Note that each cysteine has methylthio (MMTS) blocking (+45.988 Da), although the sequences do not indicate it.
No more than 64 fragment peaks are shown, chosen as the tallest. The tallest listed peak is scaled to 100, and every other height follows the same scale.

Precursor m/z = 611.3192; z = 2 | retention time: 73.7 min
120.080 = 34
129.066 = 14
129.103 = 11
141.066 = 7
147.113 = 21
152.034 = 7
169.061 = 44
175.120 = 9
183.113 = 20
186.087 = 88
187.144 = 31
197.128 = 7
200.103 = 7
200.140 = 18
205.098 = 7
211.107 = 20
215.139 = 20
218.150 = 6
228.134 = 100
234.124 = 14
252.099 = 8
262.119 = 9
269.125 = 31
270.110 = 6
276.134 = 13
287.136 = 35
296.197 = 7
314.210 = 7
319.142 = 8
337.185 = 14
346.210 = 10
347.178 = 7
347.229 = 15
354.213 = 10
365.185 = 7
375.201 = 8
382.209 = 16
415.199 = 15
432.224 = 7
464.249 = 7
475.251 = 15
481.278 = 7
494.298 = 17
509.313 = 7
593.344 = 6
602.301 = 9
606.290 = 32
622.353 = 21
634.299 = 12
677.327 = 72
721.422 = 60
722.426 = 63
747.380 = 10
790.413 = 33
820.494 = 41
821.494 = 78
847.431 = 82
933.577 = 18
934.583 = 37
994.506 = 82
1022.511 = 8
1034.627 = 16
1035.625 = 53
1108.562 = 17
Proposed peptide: LNFGLAMEQAK
Conf.: confident, 99%
Next best: -
Explained intensity: 39% | Bonds covered: 10 of 10 | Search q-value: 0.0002 | Protein: Triokinase/FMN cyclase (Tkfc, Q4KLZ6) | Taxon: Rattus norvegicus | Neutral mass: 1220.624 Da
Fragment ions: 147.113 (y1), 218.150 (y2), 346.210 (y3), 475.251 (y4), 606.290 (y5), 677.327 (y6), 790.413 (y7), 847.431 (y8), 994.506 (y9), 1108.562 (y10), 228.134 (b2), 375.201 (b3), 432.224 (b4), 747.380 (b7), 129.103 (y1-H2O), 211.107 (b2-NH3), 415.199 (b4-NH3), 200.140 (a2), 319.142 (NFG internal), 120.080 (immonium F)
Another precursor seems to contribute: GQTLVVQFTVK [z=2] - 186.087 (b2), 287.136 (b3), 347.229 (y3), 494.298 (y4), 622.353 (y5), 721.422 (y6), 820.494 (y7), 933.577 (y8), 1034.627 (y9)

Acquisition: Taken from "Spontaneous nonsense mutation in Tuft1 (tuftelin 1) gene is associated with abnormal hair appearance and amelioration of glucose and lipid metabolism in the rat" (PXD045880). The biological material was derived from Rattus norvegicus. The digesting enzyme was trypsin. Precursors were fragmented using HCD; instrument: Orbitrap Exploris 480.